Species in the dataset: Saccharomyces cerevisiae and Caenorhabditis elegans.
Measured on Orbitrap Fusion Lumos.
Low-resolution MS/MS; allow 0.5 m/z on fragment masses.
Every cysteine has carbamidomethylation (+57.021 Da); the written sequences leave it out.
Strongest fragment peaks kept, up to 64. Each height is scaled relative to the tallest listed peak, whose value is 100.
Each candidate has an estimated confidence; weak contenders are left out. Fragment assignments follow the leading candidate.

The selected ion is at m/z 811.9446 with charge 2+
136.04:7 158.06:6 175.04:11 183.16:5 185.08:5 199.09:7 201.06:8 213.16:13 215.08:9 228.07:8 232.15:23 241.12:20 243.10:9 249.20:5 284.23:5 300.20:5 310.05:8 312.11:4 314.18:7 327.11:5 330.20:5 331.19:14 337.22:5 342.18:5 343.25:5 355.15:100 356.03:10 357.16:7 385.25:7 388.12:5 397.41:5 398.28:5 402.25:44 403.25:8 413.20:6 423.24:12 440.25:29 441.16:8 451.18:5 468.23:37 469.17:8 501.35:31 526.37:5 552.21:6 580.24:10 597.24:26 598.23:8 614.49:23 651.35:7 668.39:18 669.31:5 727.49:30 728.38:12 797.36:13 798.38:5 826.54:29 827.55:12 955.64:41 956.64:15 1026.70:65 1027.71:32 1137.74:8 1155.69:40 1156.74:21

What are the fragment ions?
175.04 y1 | 232.15 y2 | 331.19 y3 | 402.25 y4 | 501.35 y5 | 614.49 y6 | 727.49 y7 | 826.54 y8 | 955.64 y9 | 1026.70 y10 | 1155.69 y11 | 241.12 b2 | 355.15 b3 | 468.23 b4 | 597.24 b5 | 668.39 b6 | 797.36 b7 | 158.06 y1-NH3 | 215.08 y2-NH3 | 314.18 y3-NH3 | 385.25 y4-NH3 | 1137.74 y11-H2O | 337.22 b3-H2O | 451.18 b4-NH3 | 580.24 b5-NH3 | 651.35 b6-NH3 | 213.16 a2 | 327.11 a3 | 440.25 a4 | 356.03 b3 isotope | 403.25 y4 isotope | 469.17 b4 isotope | 598.23 b5 isotope | 669.31 b6 isotope | 728.38 y7 isotope | 798.38 b7 isotope | 827.55 y8 isotope | 956.64 y9 isotope | 1027.71 y10 isotope | 1156.74 y11 isotope

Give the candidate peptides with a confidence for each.
* (-nh3)-QENLEAEVLLVAVGR, high, 99%

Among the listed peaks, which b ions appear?
b2, b3, b4, b5, b6 and b7.

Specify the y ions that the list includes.
y1, y2, y3, y4, y5, y6, y7, y8, y9, y10 and y11.

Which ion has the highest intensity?
The signal at m/z 355.15 is annotated b3: the first 3 residues (QEN), charge 1+.